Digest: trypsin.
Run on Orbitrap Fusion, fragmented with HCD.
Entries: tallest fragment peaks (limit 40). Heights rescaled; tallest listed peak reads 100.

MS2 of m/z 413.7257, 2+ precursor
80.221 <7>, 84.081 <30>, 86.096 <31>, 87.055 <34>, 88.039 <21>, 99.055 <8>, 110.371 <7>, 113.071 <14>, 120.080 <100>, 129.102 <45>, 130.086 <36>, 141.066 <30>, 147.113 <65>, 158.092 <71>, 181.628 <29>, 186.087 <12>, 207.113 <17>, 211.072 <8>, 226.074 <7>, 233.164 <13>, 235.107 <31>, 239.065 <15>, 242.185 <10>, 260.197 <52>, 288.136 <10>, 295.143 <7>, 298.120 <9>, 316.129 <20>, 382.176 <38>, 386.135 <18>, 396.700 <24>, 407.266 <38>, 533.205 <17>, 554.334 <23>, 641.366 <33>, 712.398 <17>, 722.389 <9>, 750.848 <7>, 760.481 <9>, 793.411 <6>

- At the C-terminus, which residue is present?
  Lysine [K].

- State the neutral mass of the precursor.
  825.437 Da, i.e. (m/z − 1.00728) × 2.

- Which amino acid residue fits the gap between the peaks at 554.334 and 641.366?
  Between the peaks lies a gap of 87.032, matching serine (S), for which the residue mass is 87.032.

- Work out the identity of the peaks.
  y1 = 147.113; y2 = 260.197; y3 = 407.266; y4 = 554.334; y5 = 641.366; y6 = 712.398; b2 = 186.087; y1-H2O = 129.102; y1-NH3 = 130.086; y2-H2O = 242.185; a1 = 87.055; a2 = 158.092; internal-SF-CO = 207.113; internal-SF = 235.107; internal-FF = 295.143; internal-SFF = 382.176; immonium K-NH3 = 84.081; immonium L/I = 86.096; immonium F = 120.080

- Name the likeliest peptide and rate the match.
    NASFFLK	very high, 99%

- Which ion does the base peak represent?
  The ion at m/z 120.080 is immonium F, corresponding to the immonium ion of phenylalanine.

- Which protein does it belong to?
  rRNA 2'-O-methyltransferase fibrillarin 1 (FIB1, Q9FEF8), residues 233 to 239 (shared; other genes: 2).

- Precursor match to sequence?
  Taking 413.7265 as the calculated m/z, the error equals -2.0 ppm.

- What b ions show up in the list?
  b2.